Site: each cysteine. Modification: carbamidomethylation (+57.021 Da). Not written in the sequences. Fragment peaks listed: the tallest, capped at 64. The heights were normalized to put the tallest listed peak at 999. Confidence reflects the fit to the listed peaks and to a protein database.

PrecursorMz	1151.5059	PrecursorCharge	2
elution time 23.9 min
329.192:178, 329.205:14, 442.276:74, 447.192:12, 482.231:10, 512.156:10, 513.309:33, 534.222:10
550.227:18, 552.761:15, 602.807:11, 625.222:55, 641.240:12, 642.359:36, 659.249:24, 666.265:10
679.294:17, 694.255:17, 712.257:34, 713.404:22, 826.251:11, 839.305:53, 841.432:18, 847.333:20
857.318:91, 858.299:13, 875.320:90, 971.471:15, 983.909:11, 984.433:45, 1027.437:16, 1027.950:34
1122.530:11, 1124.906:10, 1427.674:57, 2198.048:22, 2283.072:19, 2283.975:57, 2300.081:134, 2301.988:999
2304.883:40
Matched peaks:
329.192  y3
442.276  y4
447.192  b4-H2O
513.309  y5
625.222  b5
642.359  y6
694.255  b6-H2O
712.257  b6
713.404  y7
857.318  b7-H2O
875.320  b7
971.471  y9
983.909  y17^2
1027.437  y18^2
1427.674  y13
Best match: TFSECSYPETEEEAEALPGR
Confidence in the match: confident, 99%
Matched intensity: 31%
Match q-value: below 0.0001
Protein's organism: Mus musculus

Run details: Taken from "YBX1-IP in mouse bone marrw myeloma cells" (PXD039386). The sample comes from Mus musculus. Experimental condition: material: bone marrow myeloma cells; treatment: immunoprecipitation with anti-YBX1 antibody; extract: YBX1 immunoprecipitate, in-gel trypsin digest. Digestion of the proteins employed trypsin. The measurements used Q Exactive HF as the mass spectrometer and CID for fragmentation.